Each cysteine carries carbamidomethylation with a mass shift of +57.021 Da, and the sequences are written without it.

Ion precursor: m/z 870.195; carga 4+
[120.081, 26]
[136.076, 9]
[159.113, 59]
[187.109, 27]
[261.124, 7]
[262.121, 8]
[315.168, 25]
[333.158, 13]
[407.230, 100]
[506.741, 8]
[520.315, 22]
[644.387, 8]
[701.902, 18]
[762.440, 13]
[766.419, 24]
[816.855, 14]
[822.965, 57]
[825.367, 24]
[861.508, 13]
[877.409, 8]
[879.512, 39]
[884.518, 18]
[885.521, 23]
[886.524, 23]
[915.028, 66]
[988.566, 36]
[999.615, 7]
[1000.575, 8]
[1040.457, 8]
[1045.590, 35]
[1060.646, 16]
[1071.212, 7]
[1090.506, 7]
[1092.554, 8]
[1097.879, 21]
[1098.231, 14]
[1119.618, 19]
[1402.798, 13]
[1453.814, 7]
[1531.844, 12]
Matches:
#1 SVQMM(ox)RQYNSFNFALLEDVQAKVLEIPYK, 55%
#2 SVQM(ox)MRQYNSFNFALLEDVQAKVLEIPYK, 45%
The site of the modification is ambiguous.
Precursor neutral mass: 3476.751 Da
Fragment assignments under the best match: imm F 120.081, imm Y 136.076, a2 159.113, b2 187.109, internal-PY 261.124, internal-FN 262.121, b3 315.168, internal-NFA 333.158, y3 407.230, y4 520.315, y11++ 644.387, y12++ 701.902, y6 762.440, y13++ 766.419, b13-NH3++ 816.855, y14++ 822.965, b13++ 825.367, y7 861.508, b7 877.409, y15++ 879.512, y16++ 915.028, y17++ 988.566, b8 1040.457, y18++ 1045.590, y9 1060.646, y27+++ 1097.879, y12 1402.798, y13 1531.844

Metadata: Derived from Homo sapiens. Proteolysis: trypsin. The data were collected using HCD fragmentation.